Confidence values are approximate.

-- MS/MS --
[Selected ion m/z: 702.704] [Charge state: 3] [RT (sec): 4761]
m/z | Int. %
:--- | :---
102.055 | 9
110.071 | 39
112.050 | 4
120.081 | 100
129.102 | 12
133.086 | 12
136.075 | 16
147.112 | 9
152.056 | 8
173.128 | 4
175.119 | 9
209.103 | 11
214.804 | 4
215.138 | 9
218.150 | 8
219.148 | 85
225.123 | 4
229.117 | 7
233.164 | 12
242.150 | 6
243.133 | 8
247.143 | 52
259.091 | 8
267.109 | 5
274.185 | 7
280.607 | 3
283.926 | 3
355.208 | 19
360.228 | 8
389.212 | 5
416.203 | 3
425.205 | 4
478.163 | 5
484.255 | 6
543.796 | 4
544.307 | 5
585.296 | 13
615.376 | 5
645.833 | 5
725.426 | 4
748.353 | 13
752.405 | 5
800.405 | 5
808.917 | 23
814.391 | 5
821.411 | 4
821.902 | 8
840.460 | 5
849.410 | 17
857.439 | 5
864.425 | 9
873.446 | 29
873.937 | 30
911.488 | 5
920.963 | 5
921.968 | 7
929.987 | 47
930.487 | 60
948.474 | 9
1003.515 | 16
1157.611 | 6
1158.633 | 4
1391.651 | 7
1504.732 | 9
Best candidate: VFLENVIRDAVTYTEHAK picked at isotope +1 [good]
Elemental formula: C95H149N25O29; Bonds covered: 14 of 17; Observed mass: 2105.090 Da (M+1 peak); Residues whose order the peaks leave open: N5-I7, R8-D9
Annotation: 147.112 = y1; 218.150 = y2; 355.208 = y3; 484.255 = y4; 585.296 = y5; 748.353 = y6; 849.410 = y7; 425.205 = y7++; 948.474 = y8; 645.833 = y11++; 808.917 = y14++; 873.446 = y15++; 929.987 = y16++; 1003.515 = y17++; 247.143 = b2; 360.228 = b3; 543.796 = b9++; 1157.611 = b10; 129.102 = y1-H2O; 416.203 = y7-H2O++; 800.405 = y14-NH3++; 864.425 = y15-H2O++; 920.963 = y16-H2O++; 752.405 = b13-NH3++; 219.148 = a2; 209.103 = int. HA; 215.138 = int. LE-CO; 225.123 = int. LE-H2O; 243.133 = int. LE; 267.109 = int. EH; 102.055 = immonium E; 110.071 = immonium H; 120.081 = immonium F; 136.075 = immonium Y; 930.487 = y16++ iso1

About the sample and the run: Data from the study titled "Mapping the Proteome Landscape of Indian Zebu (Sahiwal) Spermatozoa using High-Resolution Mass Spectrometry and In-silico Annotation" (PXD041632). The sample was taken from Bos taurus. Sample conditions: strain: Sahiwal; material: spermatozoa. Protease for the digest: trypsin. Acquisition was done on maXis.